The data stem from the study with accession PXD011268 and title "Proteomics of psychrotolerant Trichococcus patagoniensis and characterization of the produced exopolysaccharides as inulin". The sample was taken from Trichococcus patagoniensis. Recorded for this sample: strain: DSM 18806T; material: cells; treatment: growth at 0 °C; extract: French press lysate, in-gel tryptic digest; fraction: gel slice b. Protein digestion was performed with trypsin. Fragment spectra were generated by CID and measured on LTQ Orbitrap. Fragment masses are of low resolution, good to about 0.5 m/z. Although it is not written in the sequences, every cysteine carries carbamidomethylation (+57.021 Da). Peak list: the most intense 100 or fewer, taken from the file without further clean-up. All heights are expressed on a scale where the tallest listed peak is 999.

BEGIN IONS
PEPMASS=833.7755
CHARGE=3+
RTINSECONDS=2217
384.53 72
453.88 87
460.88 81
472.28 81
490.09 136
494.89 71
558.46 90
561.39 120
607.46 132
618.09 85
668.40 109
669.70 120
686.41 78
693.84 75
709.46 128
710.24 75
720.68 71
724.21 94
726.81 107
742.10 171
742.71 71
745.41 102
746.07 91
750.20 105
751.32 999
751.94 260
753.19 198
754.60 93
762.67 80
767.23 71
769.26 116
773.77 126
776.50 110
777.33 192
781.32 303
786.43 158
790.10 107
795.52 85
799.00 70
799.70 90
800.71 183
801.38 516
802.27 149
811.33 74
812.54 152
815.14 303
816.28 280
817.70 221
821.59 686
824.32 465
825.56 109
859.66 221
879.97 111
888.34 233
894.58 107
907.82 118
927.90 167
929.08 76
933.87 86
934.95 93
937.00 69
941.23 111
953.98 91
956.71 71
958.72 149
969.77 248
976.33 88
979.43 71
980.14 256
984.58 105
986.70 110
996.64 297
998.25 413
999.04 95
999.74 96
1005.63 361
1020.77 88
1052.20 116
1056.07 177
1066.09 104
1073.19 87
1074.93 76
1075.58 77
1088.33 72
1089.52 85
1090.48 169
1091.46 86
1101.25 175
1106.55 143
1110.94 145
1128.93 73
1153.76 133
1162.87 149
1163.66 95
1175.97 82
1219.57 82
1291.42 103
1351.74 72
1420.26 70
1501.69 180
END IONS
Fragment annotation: y4 (490.09), y5 (561.39), y12-H2O^2+ (693.84), y6 (724.21), y13^2+ (751.32), y7 (781.32), b15^2+ (786.43), y14-H2O^2+ (799.00), y22^3+ (815.14), b17^2+ (888.34), b10 (998.25), b19^2+ (1005.63), b20^2+ or y19-H2O^2+ (1056.07), y9 (1075.58), b21^2+ (1106.55), y20^2+ (1128.93), y11 (1291.42), y13 (1501.69)
Suggested sequence: GNAQIVKSSIPLSEM[Oxidation]FGYATTLR
Probability: 99%
Modified residues: oxidation on M15
Bond coverage: 11 of 22
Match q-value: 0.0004
Protein match: Elongation factor G (fusA, A0A2T5IP98)
Protein's organism: Trichococcus patagoniensis
Measured neutral mass: 2498.305 Da